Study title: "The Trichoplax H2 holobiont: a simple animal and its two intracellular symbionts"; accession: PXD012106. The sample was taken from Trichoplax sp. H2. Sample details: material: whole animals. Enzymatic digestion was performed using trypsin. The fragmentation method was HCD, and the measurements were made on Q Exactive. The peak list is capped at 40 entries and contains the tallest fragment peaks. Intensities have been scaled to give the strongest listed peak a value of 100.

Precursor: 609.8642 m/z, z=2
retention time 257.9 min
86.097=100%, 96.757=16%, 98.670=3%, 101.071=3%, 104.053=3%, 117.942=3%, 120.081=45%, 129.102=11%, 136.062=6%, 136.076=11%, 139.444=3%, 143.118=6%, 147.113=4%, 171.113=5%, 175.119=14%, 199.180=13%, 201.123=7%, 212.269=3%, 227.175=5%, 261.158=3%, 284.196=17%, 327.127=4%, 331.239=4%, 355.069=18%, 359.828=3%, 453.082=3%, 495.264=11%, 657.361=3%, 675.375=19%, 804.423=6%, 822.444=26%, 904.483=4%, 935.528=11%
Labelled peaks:
ion	m/z
y1+ +R	175.119
y6+	675.375
y7+ +F	822.444
y8+ +I	935.528
b2+ +LG	171.113
b3+ +I	284.196
y6-H2O+	657.361
a2+	143.118
II-CO internal	199.180
II internal	227.175
IF internal	261.158
imm(L/I)	86.097
imm(Q)	101.071
imm(F)	120.081
Matches:
  LGIIFSALQTR | confident, 99%
Elemental formula: C56H95N15O15
Calculated monoisotopic mass: 1217.7132 Da
Share of listed intensity explained: 69%
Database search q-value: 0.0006
Residues the ladder does not order: L1-G2, S6-T10